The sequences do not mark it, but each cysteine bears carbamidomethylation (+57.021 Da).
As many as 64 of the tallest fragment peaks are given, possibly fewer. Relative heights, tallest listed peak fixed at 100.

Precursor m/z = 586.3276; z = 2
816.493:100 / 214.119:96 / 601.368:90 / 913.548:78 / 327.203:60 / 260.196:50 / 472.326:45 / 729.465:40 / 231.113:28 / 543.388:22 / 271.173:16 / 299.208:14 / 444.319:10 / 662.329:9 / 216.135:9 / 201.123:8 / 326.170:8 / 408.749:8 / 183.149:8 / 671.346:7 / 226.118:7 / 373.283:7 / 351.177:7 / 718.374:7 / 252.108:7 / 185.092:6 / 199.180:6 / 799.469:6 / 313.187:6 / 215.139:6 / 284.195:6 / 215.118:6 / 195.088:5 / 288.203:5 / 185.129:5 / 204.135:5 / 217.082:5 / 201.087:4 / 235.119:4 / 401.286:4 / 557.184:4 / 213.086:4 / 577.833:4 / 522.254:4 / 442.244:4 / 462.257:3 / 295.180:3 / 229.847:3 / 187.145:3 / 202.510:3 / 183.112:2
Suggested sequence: (pyro)-QFPSKEALIR (confidence 99%)
Elemental formula: C54H86N14O15
Precursor mass error: +0.8 ppm
Intensity explained: 53%
Bonds covered: 7 of 9
From protein: RNA-binding protein 10 (RBM10, P98175)
Position in protein: 767-776
Order not shown by the fragments: Q1-F2, I9-R10
Peaks accounted for: 185.092 -> internal PS, 185.129 -> internal AL, 201.087 -> internal EA, 216.135 -> internal SK, 231.113 -> a2, 271.173 -> y2-NH3, 288.203 -> y2, 313.187 -> internal PSK, 401.286 -> y3, 408.749 -> y7^2, 472.326 -> y4, 601.368 -> y5, 729.465 -> y6, 799.469 -> y7-NH3, 816.493 -> y7, 913.548 -> y8

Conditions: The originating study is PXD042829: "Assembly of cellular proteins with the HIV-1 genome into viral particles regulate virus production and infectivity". Derived from Homo sapiens. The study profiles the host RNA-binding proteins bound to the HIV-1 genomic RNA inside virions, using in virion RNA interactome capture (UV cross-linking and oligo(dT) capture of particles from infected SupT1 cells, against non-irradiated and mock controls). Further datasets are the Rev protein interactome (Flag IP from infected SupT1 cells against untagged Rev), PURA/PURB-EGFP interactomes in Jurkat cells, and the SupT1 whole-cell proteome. Experimental condition: strain: SupT1; material: Flag immunoprecipitate from cell lysate. The protein sample was treated with trypsin for digestion. Recorded on Q Exactive. Fragment m/z values are singly charged equivalents where a charge could be assigned, and as recorded otherwise.